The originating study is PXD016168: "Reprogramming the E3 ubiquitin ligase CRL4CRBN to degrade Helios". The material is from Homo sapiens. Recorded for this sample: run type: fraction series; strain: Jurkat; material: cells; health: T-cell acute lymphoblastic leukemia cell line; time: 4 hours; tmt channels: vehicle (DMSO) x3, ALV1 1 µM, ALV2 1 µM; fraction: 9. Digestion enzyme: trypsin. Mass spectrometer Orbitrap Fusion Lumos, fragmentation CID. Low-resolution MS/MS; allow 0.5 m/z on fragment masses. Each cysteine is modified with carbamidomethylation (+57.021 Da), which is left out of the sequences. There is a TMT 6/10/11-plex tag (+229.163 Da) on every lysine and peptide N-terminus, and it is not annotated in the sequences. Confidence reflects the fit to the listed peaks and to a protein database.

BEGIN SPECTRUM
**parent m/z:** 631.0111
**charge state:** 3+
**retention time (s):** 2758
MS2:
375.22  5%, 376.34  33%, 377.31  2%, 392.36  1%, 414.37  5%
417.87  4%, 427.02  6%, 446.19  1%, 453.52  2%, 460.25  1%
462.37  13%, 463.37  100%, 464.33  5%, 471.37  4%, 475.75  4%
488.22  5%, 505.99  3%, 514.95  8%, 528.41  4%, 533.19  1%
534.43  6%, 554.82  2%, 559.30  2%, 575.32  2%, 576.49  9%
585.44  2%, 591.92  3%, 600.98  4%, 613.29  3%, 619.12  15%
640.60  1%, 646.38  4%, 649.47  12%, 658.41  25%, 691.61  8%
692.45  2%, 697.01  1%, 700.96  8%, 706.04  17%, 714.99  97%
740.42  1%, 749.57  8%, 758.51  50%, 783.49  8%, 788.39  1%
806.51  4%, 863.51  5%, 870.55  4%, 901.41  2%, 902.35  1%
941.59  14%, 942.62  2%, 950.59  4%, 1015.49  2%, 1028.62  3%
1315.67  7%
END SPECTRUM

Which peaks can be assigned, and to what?
376.34 -> y1 +K | 463.37 -> y2 +S | 576.49 -> y3 +I | 691.61 -> y4 +D | 806.51 -> y5 +D | 863.51 -> y6 +G | 950.59 -> y7 +S | 475.75 -> y7²⁺ | 414.37 -> b2 +AI | 528.41 -> b3 +N | 585.44 -> b4 +G | 783.49 -> b6 +PT | 870.55 -> b7 +S | 941.59 -> b8 +A | 471.37 -> b8²⁺ | 1028.62 -> b9 +S | 514.95 -> b9²⁺ | 600.98 -> b11²⁺ +GD | 1315.67 -> b12 +D | 658.41 -> b12²⁺ | 714.99 -> b13²⁺ +I | 758.51 -> b14²⁺ +S | 462.37 -> b8-H2O²⁺ | 505.99 -> b9-H2O²⁺ | 534.43 -> b10-H2O²⁺ | 591.92 -> b11-H2O²⁺ | 649.47 -> b12-H2O²⁺ | 706.04 -> b13-H2O²⁺ | 749.57 -> b14-H2O²⁺ | 377.31 -> y1+i | 464.33 -> y2+i | 692.45 -> y4+i | 942.62 -> b8+i

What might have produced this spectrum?
AINGPTSASGDDISK (near certain, 99%)